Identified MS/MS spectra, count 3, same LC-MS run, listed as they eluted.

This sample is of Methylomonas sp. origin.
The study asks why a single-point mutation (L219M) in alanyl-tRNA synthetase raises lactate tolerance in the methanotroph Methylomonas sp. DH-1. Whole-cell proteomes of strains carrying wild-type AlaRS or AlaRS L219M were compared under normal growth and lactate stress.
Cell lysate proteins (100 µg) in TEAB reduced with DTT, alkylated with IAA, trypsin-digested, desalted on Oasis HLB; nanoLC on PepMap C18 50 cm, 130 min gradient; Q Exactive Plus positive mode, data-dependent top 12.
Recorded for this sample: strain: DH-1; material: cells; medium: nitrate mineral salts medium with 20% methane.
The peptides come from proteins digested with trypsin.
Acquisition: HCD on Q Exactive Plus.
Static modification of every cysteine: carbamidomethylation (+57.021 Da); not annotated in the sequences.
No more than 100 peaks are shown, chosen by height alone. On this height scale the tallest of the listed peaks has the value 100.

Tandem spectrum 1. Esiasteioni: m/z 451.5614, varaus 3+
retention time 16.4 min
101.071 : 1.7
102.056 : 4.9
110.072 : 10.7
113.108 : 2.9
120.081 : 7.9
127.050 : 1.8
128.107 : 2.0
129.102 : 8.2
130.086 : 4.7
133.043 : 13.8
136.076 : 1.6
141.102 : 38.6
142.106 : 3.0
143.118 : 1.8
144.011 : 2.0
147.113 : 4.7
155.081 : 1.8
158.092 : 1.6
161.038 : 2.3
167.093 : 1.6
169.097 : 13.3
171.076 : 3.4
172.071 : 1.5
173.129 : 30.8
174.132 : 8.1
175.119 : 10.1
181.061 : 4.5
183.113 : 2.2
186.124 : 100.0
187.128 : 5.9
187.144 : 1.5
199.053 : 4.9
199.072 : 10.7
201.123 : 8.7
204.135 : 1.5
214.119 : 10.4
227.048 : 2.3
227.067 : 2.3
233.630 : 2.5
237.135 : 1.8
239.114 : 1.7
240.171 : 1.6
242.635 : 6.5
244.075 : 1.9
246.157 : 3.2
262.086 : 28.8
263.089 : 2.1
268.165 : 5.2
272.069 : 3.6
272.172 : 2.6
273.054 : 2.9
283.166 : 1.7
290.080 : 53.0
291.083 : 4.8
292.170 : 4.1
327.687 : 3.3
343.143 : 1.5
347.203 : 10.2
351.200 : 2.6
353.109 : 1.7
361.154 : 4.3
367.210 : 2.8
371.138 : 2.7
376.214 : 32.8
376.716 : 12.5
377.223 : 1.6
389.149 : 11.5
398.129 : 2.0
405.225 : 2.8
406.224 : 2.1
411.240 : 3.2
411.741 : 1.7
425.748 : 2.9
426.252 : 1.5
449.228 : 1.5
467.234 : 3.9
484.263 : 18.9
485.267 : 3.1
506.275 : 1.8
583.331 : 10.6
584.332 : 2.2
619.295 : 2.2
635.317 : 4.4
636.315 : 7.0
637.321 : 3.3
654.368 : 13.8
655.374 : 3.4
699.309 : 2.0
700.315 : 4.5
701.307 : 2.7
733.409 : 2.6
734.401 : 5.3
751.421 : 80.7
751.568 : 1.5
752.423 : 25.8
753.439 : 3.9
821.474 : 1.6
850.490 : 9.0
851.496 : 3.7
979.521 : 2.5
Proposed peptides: {"[Carbamyl]-AVCEVPAVHTAR": "high"}
Formula: C56H93N19O18S
Calculated monoisotopic mass: 1351.6667 Da
Error: -3.2 ppm
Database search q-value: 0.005
Protein match: D-3-phosphoglycerate dehydrogenase (A1507_00010, A0A177NMN0)
Residues the ladder does not order: A1-V2, C3-E4
Assigned peaks:
y1+ 175.119
y2+ 246.157
y3+ 347.203
y4+ 484.263
y4++ 242.635
y5+ 583.331
y5++ 292.170
y6+ 654.368
y6++ 327.687
y7+ 751.421
y7++ 376.214
y8+ 850.490
y8++ 425.748
b2+ 214.119
b6+ 699.309
y1-NH3+ 158.092
y4-NH3+ 467.234
y4-H2O++ 233.630
y5-H2O++ 283.166
y7-H2O+ 733.409
y7-NH3+ 734.401
y7-H2O++ 367.210
a2+ 186.124
int(PA-CO) 141.102
int(PA) 169.097
int(VH) 237.135
int(HT) 239.114
int(CE-CO) 262.086
int(VPA) 268.165
int(CE-H2O) 272.069
int(CE) 290.080
int(VCE-H2O) 371.138
int(VCE) 389.149
int(PAVH) 405.225
int(PAVHT) 506.275
immonium E 102.056
immonium H 110.072
immonium C(cam) 133.043
int(PA-CO) isotope 142.106
a2+ isotope 187.128
int(CE-CO) isotope 263.089
int(CE) isotope 291.083
y7++ isotope 376.716
y8++ isotope 426.252
y4+ isotope 485.267
y5+ isotope 584.332
y6+ isotope 655.374
y7+ isotope 752.423
y8+ isotope 851.496

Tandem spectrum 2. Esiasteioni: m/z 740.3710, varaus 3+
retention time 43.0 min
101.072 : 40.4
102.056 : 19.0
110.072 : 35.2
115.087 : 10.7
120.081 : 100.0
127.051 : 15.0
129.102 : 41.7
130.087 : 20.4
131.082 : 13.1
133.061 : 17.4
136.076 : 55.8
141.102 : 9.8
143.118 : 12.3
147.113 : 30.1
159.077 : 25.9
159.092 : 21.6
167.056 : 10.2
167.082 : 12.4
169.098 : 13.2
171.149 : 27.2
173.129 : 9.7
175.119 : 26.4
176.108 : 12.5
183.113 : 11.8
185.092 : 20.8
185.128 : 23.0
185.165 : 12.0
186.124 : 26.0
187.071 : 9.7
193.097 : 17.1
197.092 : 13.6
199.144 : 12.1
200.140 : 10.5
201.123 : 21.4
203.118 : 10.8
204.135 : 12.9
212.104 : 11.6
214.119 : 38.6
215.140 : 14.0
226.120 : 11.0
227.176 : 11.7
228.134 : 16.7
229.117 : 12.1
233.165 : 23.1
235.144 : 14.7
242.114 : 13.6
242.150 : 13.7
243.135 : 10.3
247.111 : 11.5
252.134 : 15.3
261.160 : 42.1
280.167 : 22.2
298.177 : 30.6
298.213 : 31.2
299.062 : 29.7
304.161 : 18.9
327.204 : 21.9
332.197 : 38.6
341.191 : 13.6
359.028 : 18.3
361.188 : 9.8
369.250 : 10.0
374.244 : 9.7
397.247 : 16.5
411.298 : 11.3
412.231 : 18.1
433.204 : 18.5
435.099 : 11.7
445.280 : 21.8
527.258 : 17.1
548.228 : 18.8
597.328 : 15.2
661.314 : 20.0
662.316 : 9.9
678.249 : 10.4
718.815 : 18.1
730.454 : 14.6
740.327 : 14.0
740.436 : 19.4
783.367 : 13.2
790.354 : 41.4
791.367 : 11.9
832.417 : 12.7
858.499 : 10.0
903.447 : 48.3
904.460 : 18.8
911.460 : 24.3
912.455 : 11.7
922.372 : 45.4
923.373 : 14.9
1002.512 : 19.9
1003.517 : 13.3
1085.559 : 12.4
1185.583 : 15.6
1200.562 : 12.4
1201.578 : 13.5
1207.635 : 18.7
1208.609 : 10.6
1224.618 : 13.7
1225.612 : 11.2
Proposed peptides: {"VVQLGDEVEVM[Oxidation]VLEIDEER at M+2": "high"}
Formula: C94H157N23O36S
Calculated monoisotopic mass: 2216.0882 Da
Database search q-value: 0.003
Residues the ladder does not order: L4-M11
Assigned peaks:
y1+ 175.119
y2+ 304.161
y3+ 433.204
y4+ 548.228
y5+ 661.314
y6+ 790.354
y7+ 903.447
y8+ 1002.512
b2+ 199.144
b3+ 327.204
a2+ 171.149
immonium Q 101.072
immonium E 102.056
y5+ isotope 662.316
y8+ isotope 1003.517

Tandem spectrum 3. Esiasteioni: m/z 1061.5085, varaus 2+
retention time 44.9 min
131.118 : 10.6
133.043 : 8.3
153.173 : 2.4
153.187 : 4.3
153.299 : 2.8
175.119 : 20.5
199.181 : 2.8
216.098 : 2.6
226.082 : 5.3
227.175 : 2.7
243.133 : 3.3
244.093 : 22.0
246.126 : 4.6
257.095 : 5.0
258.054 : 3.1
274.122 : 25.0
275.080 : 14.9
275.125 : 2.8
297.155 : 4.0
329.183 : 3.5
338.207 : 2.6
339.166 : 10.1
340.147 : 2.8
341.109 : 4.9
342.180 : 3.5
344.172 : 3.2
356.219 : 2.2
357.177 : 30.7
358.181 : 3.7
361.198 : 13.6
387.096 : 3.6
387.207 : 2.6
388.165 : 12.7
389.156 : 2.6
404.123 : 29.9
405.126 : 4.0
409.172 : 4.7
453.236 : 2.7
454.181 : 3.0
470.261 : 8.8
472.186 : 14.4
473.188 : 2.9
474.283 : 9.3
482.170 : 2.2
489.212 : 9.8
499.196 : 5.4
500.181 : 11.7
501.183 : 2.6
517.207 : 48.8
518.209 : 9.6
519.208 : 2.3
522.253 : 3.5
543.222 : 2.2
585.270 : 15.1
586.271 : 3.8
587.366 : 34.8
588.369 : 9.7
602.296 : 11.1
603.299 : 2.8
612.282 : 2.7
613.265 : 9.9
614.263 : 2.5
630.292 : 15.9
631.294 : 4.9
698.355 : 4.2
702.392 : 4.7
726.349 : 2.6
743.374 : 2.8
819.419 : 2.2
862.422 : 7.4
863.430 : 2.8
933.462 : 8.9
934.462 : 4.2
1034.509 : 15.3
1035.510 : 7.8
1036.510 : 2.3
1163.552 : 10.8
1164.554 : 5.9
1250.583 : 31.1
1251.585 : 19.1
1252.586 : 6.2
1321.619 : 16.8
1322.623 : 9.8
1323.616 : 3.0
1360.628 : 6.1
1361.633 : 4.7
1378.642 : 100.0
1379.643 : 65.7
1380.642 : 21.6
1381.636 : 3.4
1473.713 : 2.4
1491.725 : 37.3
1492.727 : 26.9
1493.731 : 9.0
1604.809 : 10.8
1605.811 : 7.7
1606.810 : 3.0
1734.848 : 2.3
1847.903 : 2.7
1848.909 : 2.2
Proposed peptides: {"LCNELIGASETACDLLWR at M+1": "very high"}
Formula: C90H145N25O30S2
Calculated monoisotopic mass: 2120.0031 Da
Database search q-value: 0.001
Protein match: Probable cytosol aminopeptidase (pepA, A0A177N2R3)
Residues the ladder does not order: L1-C2
Assigned peaks:
y1+ 175.119
y2+ 361.198
y3+ 474.283
y4+ 587.366
y5+ 702.392
y6+ 862.422
y7+ 933.462
y8+ 1034.509
y9+ 1163.552
y10+ 1250.583
y11+ 1321.619
y12+ 1378.642
y13+ 1491.725
y14+ 1604.809
y16+ 1847.903
b2+ 274.122
b3+ 388.165
b4+ 517.207
b5+ 630.292
b6+ 743.374
y2-NH3+ 344.172
y12-H2O+ 1360.628
y13-H2O+ 1473.713
b4-H2O+ 499.196
b4-NH3+ 500.181
b5-H2O+ 612.282
b5-NH3+ 613.265
b6-NH3+ 726.349
a2+ 246.126
a4+ 489.212
a5+ 602.296
int(LI-CO) 199.181
int(GAS) 216.098
int(NE-H2O) 226.082
int(LI) 227.175
int(EL) 243.133
int(NE) 244.093
int(CN) 275.080
int(IGAS) 329.183
int(ELI-H2O) 338.207
int(NEL-H2O) 339.166
int(ELI) 356.219
int(NEL) 357.177
int(CNE) 404.123
int(NELI) 470.261
immonium C(cam) 133.043
b2+ isotope 275.125
int(NEL) isotope 358.181
int(CNE) isotope 405.126
b4-NH3+ isotope 501.183
b4+ isotope 518.209
b4+ 2nd isotope 519.208
y4+ isotope 588.369
a5+ isotope 603.299
b5-NH3+ isotope 614.263
b5+ isotope 631.294
y6+ isotope 863.430
y7+ isotope 934.462
y8+ isotope 1035.510
y8+ 2nd isotope 1036.510
y9+ isotope 1164.554
y10+ isotope 1251.585
y10+ 2nd isotope 1252.586
y11+ isotope 1322.623
y11+ 2nd isotope 1323.616
y12-H2O+ isotope 1361.633
y12+ isotope 1379.643
y12+ 2nd isotope 1380.642
y12+ 3rd isotope 1381.636
y13+ isotope 1492.727
y13+ 2nd isotope 1493.731
y14+ isotope 1605.811
y14+ 2nd isotope 1606.810
y16+ isotope 1848.909